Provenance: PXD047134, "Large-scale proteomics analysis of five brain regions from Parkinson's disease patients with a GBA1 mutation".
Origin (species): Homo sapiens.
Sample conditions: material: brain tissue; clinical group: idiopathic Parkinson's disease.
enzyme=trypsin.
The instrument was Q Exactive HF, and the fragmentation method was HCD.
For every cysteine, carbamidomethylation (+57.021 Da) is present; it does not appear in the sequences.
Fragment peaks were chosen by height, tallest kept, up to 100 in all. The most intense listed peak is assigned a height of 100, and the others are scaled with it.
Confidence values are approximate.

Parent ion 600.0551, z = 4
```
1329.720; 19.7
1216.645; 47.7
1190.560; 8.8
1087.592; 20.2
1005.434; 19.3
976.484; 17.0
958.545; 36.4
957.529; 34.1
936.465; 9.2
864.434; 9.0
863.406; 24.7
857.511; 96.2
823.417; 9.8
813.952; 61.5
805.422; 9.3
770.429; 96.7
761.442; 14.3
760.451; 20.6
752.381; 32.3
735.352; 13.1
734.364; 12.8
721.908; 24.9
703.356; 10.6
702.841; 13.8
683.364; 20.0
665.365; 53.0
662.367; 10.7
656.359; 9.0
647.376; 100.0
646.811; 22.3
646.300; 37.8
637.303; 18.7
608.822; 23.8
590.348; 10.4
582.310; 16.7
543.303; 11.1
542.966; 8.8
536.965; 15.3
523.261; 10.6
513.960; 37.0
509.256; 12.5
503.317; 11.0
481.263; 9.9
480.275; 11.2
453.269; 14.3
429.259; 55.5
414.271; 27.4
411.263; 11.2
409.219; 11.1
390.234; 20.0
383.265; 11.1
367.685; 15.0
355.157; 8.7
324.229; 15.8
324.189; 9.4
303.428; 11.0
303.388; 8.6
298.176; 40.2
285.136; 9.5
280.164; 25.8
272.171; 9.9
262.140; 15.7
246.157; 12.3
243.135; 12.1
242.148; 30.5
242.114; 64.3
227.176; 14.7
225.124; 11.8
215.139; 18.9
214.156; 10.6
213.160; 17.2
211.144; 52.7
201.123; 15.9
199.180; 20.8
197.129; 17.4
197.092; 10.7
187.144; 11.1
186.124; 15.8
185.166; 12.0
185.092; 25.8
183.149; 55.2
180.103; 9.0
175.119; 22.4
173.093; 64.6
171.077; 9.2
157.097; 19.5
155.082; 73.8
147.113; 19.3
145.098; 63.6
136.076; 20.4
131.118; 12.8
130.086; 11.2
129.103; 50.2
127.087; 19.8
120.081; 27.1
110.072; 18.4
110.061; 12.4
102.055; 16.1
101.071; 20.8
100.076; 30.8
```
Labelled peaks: 175.119 = y1, 246.157 = y2, 409.219 = y3, 523.261 = y4, 262.140 = y4 2+, 637.303 = y5, 1005.434 = y9, 1190.560 = y11, 646.300 = y12 2+, 702.841 = y13 2+, 823.417 = y15 2+, 936.465 = y17 2+, 242.148 = b2, 752.381 = b6, 225.124 = b2-NH3, 509.256 = b4-NH3, 734.364 = b6-H2O, 735.352 = b6-NH3, 367.685 = b6-H2O 2+, 863.406 = b7-NH3, 976.484 = b8-NH3, 101.071 = a1, 214.156 = a2, 102.055 = imm E, 110.072 = imm H, 120.081 = imm F, 136.076 = imm Y
Plausible peptides:
1. QLFHPEQLITGKED(-h2o)AANNYAR [more likely than not]
2. QLFHPEQLITGKE(-h2o)DAANNYAR [less likely]
Neutral mass: 2396.191 Da